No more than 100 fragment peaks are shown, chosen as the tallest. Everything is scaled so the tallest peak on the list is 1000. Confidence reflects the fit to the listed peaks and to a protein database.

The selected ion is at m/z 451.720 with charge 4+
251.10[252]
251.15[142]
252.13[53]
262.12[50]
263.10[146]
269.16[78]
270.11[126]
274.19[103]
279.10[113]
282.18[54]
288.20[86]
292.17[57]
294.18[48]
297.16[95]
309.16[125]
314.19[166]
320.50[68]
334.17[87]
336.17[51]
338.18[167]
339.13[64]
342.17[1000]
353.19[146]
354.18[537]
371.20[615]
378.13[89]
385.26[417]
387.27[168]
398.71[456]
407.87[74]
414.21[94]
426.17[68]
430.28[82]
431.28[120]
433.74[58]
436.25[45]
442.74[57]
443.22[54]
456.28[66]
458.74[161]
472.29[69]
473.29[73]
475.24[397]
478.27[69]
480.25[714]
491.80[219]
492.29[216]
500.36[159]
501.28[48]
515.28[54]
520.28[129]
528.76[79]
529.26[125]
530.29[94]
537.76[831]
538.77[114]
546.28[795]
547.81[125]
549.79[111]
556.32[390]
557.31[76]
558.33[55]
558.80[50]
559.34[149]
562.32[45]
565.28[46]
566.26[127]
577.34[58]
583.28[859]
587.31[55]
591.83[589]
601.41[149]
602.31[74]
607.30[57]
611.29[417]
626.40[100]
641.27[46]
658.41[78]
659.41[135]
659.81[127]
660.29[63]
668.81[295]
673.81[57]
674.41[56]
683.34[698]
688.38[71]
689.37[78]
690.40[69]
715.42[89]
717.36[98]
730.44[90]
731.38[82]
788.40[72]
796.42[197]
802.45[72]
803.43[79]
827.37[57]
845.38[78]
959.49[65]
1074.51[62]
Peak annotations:
y2+ +YR: 338.18
y3+ +H: 475.24
y4+ +A: 546.28
y5+ +H: 683.34
y5++: 342.17
y6+ +L: 796.42
y6++: 398.71
y7+ +Y: 959.49
y7++: 480.25
y7+++: 320.50
y8+ +D: 1074.51
y8++: 537.76
y9++ +F: 611.29
y9+++: 407.87
y10++ +D: 668.81
b3+ +KGQ: 314.19
b4+ +G: 371.20
b6+ +PD: 583.28
b8+ +FD: 845.38
y8-H2O++: 528.76
y10-H2O++: 659.81
y10-NH3++: 660.29
b3-NH3+: 297.16
b4-H2O+: 353.19
b4-NH3+: 354.18
b6-H2O+: 565.28
b6-NH3+: 566.26
b8-H2O+: 827.37
int(DY-CO): 251.10
int(LH): 251.15
int(DF): 263.10
int(GPD): 270.11
int(DY): 279.10
int(DFD): 378.13
int(YLH): 414.21
int(FDY): 426.17
Sequence: KGQGPDFDYLHAHYR (99%)
Modifications: none; Intensity explained: 60%; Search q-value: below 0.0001; Protein match: 2-oxoisovalerate dehydrogenase subunit alpha (MXAN_4564, Q1D3P1); Location: 70-84; Neutral mass: 1802.851 Da; Order not shown by the fragments: K1-Q3, Y14-R15

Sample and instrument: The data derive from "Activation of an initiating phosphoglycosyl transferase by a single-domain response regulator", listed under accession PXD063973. Organism: Myxococcus xanthus DK 1622. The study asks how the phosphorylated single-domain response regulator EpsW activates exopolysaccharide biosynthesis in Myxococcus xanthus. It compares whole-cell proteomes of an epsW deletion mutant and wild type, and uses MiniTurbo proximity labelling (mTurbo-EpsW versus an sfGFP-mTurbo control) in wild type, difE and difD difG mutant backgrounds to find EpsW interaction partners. Sample conditions: strain: DK1622 background; material: cells. Cleaved with trypsin. Acquired on Orbitrap Exploris 480 with HCD.